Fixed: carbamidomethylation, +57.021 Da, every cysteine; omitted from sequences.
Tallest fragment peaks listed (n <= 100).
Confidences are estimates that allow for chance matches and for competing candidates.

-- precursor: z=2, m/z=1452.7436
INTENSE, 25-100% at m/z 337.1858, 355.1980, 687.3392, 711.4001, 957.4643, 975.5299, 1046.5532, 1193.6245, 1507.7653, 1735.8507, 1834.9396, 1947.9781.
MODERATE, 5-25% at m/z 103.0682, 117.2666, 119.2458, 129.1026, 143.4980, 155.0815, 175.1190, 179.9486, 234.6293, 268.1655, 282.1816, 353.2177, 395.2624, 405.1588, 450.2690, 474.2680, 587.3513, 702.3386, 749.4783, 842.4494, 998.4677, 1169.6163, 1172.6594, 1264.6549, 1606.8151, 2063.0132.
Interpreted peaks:
m/z 175.1190: y1
m/z 474.2680: y4
m/z 587.3513: y5
m/z 975.5299: y8
m/z 1046.5532: y9
m/z 1193.6245: y10
m/z 1264.6549: y11
m/z 1507.7653: y13
m/z 1606.8151: y14
m/z 1735.8507: y15
m/z 1834.9396: y16
m/z 2063.0132: y18
m/z 155.0815: b2
m/z 268.1655: b3
m/z 355.1980: b4
m/z 711.4001: b7
m/z 842.4494: b8
m/z 957.4643: b9
m/z 1169.6163: b11
m/z 337.1858: b4-H2O
m/z 450.2690: b5-H2O
Possible sequences:
#1 [+26.0157]-AGLSLKDMDLVEVNEAFAPQYLAVER, probability 0.90
Calculated mass: 2903.4739 Da
Matched intensity: 75%
Bond coverage: 17 of 25
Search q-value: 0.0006
Source protein: 3-ketoacyl-CoA thiolase, mitochondrial (ACAA2, P42765)
Protein's organism: Homo sapiens
Measured neutral mass: 2903.473 Da

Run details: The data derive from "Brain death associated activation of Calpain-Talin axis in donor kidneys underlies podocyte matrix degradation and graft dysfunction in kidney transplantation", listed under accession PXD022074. Derived from Homo sapiens. Conditions of this sample: run type: fraction series; material: kidney cortex biopsy, pooled; fraction: gel slice 15. The peptides result from digestion with trypsin. Spectrometer: Q Exactive HF.